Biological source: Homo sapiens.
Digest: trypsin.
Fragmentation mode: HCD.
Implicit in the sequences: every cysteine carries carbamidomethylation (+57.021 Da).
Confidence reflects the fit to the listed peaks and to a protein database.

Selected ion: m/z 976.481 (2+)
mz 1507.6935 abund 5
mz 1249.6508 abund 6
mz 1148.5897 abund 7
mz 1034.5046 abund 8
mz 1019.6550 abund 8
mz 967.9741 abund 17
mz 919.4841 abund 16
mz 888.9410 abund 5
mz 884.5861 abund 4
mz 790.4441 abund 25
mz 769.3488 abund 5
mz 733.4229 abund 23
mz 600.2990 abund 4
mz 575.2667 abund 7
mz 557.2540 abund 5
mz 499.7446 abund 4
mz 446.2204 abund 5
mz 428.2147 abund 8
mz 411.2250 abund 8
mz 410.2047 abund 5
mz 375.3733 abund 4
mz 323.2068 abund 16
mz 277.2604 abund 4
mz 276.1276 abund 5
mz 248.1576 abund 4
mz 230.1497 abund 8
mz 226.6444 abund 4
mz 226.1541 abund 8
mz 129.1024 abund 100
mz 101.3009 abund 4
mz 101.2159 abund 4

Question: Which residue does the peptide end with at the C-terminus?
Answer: Lysine, K.

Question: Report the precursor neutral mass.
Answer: Using (m/z − 1.00728) × 2, the mass is 1950.947 Da.

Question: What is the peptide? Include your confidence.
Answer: ETKSEETLDEGPPKYTK 99%

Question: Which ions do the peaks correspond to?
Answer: 129.1024 = y1-H2O, 230.1497 = y2-H2O, 248.1576 = y2, 323.2068 = PPK internal, 411.2250 = y3, 428.2147 = b4-H2O, 446.2204 = b4, 557.2540 = b5-H2O, 575.2667 = b5, 733.4229 = y6, 790.4441 = y7, 919.4841 = y8, 967.9741 = p-NH3 2+, 1034.5046 = y9

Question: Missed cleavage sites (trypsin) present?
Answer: The chain stayed uncut after K3 and K14, which makes 2.

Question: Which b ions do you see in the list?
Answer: b4 and b5.